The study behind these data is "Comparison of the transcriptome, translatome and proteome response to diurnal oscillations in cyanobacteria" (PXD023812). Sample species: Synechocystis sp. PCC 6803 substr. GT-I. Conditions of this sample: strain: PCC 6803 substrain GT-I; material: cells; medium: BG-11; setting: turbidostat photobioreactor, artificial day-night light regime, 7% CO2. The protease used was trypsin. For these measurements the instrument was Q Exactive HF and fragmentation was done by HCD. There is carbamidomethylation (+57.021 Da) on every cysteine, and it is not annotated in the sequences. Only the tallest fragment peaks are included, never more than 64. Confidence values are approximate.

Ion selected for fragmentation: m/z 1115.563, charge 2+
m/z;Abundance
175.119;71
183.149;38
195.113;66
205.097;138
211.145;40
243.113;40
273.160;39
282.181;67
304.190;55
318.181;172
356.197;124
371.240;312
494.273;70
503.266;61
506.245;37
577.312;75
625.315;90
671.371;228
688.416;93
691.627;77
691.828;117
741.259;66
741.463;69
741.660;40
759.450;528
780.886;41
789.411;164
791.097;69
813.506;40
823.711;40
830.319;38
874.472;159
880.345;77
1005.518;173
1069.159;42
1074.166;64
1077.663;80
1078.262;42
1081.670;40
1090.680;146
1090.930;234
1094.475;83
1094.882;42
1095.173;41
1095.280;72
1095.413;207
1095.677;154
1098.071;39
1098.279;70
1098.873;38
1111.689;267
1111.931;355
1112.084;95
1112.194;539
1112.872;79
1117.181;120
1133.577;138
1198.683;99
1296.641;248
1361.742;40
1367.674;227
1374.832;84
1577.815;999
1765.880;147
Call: GFLFGMPLAYQMN(+0.98)AGFIPVR (near certain, 99%)
Elemental formula: C106H156N24O25S2 | Monoisotopic mass: 2229.1115 Da | Source protein: Adenine phosphoribosyltransferase (apt, P73935) | Position in protein: 61-80 | Precursor neutral mass: 2229.111 Da | Residues the ladder does not order: G1-F2, G5-M6, P7-L8, G15-I17, P18-V19
Ion assignments: 175.119 -> y1, 371.240 -> y3, 688.416 -> y6, 759.450 -> y7, 874.472 -> y8, 1005.518 -> y9, 1133.577 -> y10, 1296.641 -> y11, 1367.674 -> y12, 1577.815 -> y14, 789.411 -> y14^2, 1765.880 -> y16, 205.097 -> b2, 318.181 -> b3, 183.149 -> internal PL-CO, 211.145 -> internal PL, 282.181 -> internal PLA